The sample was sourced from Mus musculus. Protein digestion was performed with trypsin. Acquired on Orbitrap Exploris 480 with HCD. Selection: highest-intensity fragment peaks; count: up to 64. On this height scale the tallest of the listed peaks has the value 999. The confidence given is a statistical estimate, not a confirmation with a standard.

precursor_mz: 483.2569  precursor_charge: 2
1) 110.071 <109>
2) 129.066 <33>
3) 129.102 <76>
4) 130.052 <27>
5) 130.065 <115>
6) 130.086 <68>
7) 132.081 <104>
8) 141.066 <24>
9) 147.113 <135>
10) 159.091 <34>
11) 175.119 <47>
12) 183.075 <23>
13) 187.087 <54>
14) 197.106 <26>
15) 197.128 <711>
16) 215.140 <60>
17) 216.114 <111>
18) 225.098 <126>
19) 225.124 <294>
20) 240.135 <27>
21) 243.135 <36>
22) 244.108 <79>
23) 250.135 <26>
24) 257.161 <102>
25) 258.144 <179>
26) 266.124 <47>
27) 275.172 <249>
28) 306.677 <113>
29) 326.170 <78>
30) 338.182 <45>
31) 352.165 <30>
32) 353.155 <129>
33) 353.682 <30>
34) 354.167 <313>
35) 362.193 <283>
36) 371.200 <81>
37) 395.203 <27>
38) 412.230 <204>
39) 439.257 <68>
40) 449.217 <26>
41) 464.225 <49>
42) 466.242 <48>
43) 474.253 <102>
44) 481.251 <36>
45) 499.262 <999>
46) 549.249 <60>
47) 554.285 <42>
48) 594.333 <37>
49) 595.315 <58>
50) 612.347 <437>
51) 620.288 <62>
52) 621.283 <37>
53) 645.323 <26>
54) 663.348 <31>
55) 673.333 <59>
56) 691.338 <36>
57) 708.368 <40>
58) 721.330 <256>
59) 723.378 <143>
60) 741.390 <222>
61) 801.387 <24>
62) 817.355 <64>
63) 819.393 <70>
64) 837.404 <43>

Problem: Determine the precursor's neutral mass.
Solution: Subtract 1.00728 from the m/z and multiply the result by 2: 964.499 Da.

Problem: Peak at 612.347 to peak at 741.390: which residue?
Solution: Subtraction gives 129.043, which matches the residue mass of glutamate (E) (129.043).

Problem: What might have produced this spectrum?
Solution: (-17.03)-QLEISHQK (0.99)

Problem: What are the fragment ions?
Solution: 147.113 y1 +K | 275.172 y2 +Q | 412.230 y3 +H | 499.262 y4 +S | 250.135 y4^2+ | 612.347 y5 +I | 306.677 y5^2+ | 741.390 y6 +E | 371.200 y6^2+ | 225.124 b2 +(-17.03)-QL | 354.167 b3 +E | 554.285 b5 +IS | 691.338 b6 +H | 129.102 y1-H2O | 130.086 y1-NH3 | 257.161 y2-H2O | 258.144 y2-NH3 | 395.203 y3-NH3 | 481.251 y4-H2O | 594.333 y5-H2O | 595.315 y5-NH3 | 723.378 y6-H2O | 362.193 y6-H2O^2+ | 673.333 b6-H2O | 801.387 b7-H2O | 197.128 a2 | 326.170 a3 | 663.348 a6 | 474.253 precursor-H2O^2+ | 197.106 internal SH-CO | 215.140 internal LE-CO | 225.098 internal SH | 243.135 internal LE | 266.124 internal HQ | 338.182 internal ISH | 353.155 internal SHQ | 466.242 internal ISHQ | 110.071 immonium H